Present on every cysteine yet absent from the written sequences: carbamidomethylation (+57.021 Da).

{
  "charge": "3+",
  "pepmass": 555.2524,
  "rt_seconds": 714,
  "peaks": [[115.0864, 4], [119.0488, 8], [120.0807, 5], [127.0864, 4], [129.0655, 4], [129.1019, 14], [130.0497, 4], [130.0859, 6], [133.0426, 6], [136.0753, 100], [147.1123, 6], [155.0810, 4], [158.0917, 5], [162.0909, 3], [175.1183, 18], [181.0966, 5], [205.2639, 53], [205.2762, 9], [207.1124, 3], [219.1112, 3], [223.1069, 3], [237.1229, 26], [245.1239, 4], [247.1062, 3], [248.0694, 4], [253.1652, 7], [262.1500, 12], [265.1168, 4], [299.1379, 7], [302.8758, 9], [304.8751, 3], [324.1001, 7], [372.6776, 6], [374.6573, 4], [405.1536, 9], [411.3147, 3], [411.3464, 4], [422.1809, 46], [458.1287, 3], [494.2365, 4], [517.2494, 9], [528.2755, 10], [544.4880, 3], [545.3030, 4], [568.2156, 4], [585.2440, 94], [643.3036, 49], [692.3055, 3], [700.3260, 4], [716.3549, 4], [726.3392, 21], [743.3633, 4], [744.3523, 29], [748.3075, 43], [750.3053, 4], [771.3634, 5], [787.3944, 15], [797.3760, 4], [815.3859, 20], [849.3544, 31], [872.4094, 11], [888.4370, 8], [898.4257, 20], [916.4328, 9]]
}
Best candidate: LREEDTATYYCSR
Assignment confidence: confident
Chemical formula: C69H106N20O26S
Theoretical neutral mass: 1662.7308 Da
Species: Mus musculus
Order taken from the database: L1-E4
Peak labels: b2-NH3 2+ at 127.0864, immonium C(cam) at 133.0426, immonium Y at 136.0753, y1-NH3 at 158.0917, y1 at 175.1183, TY-CO internal at 237.1229, y2-NH3 at 245.1239, TY-H2O internal at 247.1062, CS internal at 248.0694, b2-NH3 at 253.1652, y2 at 262.1500, TY internal at 265.1168, YC internal at 324.1001, b6 2+ at 372.6776, y5 2+ at 374.6573, y3-NH3 at 405.1536, y3 at 422.1809, b4 at 528.2755, y4-NH3 at 568.2156, y4 at 585.2440, b5 at 643.3036, a6 at 716.3549, b6-H2O at 726.3392, b6 at 744.3523, y5 at 748.3075, a7 at 787.3944, b7-H2O at 797.3760, b7 at 815.3859, y6 at 849.3544, a8 at 888.4370, b8-H2O at 898.4257, b8 at 916.4328

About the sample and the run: organism=Mus musculus. The sample: treatment: IgG control pull-down. Proteins were digested with trypsin. Mass spectrometer Q Exactive, fragmentation HCD.